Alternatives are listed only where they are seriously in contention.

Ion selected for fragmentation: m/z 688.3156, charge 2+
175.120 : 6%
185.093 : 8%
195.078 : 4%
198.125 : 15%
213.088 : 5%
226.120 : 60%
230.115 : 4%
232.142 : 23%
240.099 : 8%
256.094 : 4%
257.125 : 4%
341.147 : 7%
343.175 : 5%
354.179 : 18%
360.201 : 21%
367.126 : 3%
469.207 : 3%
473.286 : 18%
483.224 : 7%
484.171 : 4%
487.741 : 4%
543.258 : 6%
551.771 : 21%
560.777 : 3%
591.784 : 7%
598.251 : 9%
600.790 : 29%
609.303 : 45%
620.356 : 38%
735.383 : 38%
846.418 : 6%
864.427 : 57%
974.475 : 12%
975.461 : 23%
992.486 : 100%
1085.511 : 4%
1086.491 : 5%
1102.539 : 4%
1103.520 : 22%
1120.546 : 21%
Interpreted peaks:
175.120  y1+ +R
232.142  y2+ +G
360.201  y3+ +Q
473.286  y4+ +L
620.356  y5+ +F
735.383  y6+ +D
864.427  y7+ +E
992.486  y8+ +Q
1120.546  y9+ +Q
560.777  y9++
609.303  y10++ +P
256.094  b2+ +(carb)-DP
343.175  y3-NH3+
846.418  y7-H2O+
974.475  y8-H2O+
975.461  y8-NH3+
487.741  y8-H2O++
1102.539  y9-H2O+
1103.520  y9-NH3+
551.771  y9-H2O++
600.790  y10-NH3++
367.126  b3-NH3+
198.125  int PQ-CO
226.120  int PQ
257.125  int QQ
354.179  int PQQ
483.224  int PQQE
598.251  int PQQED
Hits:
1) (carb)-DPQQEDFLQGR (confidence 80%)
Observed mass: 1374.617 Da

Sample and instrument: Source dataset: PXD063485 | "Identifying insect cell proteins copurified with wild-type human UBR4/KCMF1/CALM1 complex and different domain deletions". Origin (species): Trichoplusia ni. Proteins were subjected to digestion with trypsin. The mass spectrometer used was Orbitrap Exploris 480, with HCD as the fragmentation method.